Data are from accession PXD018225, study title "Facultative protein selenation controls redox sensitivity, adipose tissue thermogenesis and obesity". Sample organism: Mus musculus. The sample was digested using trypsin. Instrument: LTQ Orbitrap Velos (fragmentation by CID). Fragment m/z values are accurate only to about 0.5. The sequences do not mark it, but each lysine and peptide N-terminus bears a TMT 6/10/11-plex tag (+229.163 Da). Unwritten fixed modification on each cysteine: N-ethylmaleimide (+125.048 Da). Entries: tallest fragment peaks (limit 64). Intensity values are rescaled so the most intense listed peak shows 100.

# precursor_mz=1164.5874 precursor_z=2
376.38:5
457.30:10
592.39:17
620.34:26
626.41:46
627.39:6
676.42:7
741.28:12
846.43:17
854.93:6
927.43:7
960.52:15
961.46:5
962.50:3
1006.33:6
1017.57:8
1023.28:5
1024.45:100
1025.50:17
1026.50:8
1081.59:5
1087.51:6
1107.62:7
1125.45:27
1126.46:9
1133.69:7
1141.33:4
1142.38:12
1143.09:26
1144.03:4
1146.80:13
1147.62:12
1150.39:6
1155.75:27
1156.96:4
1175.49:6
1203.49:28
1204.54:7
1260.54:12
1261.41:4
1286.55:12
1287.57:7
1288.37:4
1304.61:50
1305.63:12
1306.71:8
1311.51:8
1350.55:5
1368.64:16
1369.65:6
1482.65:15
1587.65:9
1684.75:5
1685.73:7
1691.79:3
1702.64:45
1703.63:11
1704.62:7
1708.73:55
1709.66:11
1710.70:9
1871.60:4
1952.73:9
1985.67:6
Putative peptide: LNYPENGWTPGEDSYK
P(correct): 99%
Precursor mass error: +5.4 ppm | Protein: Neuropilin-1 (Nrp1, P97333) | Protein's organism: Mus musculus | Neutral mass: 2327.160 Da | Order taken from the database: L1-N2, P4-E5, G11-E12, S14-Y15
Fragment matches: 376.38 y1 | 457.30 b2 | 592.39 a3 | 620.34 b3 | 626.41 y3 | 627.39 y3 isotope | 741.28 y4 | 846.43 b5 | 854.93 y13++ | 927.43 y6 | 960.52 b6 | 961.46 b6 isotope | 1017.57 b7 | 1024.45 y7 | 1025.50 y7 isotope | 1107.62 y8-H2O | 1125.45 y8 | 1126.46 y8 isotope | 1155.75 prec-H2O++ | 1175.49 a8 | 1203.49 b8 | 1204.54 b8 isotope | 1286.55 b9-H2O | 1304.61 b9 | 1305.63 b9 isotope | 1311.51 y9 | 1350.55 y10-H2O | 1368.64 y10 | 1369.65 y10 isotope | 1482.65 y11 | 1587.65 b12 | 1684.75 b13-H2O | 1685.73 b13-NH3 | 1691.79 y13-NH3 | 1702.64 b13 | 1703.63 b13 isotope | 1708.73 y13 | 1709.66 y13 isotope | 1952.73 b15